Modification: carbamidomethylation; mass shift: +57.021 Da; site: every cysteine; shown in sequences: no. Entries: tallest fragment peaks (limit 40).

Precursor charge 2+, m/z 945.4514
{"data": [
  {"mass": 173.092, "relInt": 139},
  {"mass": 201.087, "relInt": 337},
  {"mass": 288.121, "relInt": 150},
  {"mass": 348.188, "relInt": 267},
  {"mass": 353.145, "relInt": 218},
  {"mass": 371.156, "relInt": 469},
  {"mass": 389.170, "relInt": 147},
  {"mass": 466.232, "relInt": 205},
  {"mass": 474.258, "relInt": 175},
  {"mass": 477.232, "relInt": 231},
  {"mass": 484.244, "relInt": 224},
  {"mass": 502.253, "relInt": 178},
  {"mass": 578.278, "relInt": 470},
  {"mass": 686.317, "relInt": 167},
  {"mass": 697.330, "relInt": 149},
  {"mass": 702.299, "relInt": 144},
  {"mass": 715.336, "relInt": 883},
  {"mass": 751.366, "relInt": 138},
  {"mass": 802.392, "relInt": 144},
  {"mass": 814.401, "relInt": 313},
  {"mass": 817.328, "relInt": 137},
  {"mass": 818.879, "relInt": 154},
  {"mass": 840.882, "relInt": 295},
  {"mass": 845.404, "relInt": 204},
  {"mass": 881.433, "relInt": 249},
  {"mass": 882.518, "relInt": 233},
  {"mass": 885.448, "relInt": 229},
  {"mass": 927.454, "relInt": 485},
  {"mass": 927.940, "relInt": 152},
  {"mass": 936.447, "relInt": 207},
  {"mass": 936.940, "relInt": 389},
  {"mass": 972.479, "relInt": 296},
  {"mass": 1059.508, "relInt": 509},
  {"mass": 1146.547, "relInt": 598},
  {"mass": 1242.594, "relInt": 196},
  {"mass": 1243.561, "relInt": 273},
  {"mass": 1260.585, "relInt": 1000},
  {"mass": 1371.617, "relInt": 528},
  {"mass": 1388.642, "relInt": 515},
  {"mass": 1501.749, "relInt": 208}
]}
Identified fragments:
173.092,a2
201.087,b2
288.121,b3
348.188,y3
371.156,b4-H2O
389.170,b4
474.258,a5
477.232,y4
484.244,b5-H2O
502.253,b5
578.278,y5
686.317,y13-NH3++
697.330,y6-H2O
715.336,y6
751.366,y14++
814.401,y7
845.404,y16++
885.448,y8
936.447,p-H2O++
936.940,p-NH3++
972.479,y9
1059.508,y10
1146.547,y11
1243.561,y12-NH3
1260.585,y12
1371.617,y13-NH3
1388.642,y13
Peptide call: AESTLQNSSSAVHTESNK
Reliability: firm, 99%
Formula: C75H124N24O33
Calculated monoisotopic mass: 1888.8763 Da
Share of listed intensity explained: 77%
Cleavages seen: 14 of 17
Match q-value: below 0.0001
From protein: WD repeat-containing protein 76 (WDR76, Q9H967)
Observed mass: 1888.888 Da
Order not shown by the fragments: A1-E2, S16-K18

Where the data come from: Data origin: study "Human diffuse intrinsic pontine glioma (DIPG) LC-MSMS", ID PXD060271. Source organism: Homo sapiens. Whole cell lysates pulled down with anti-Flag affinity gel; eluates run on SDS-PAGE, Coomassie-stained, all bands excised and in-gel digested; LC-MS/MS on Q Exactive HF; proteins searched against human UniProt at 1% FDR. The sample: material: cells; extract: anti-Flag immunoprecipitation. The proteins had been digested by trypsin. Spectra from Q Exactive HF, fragmentation method HCD.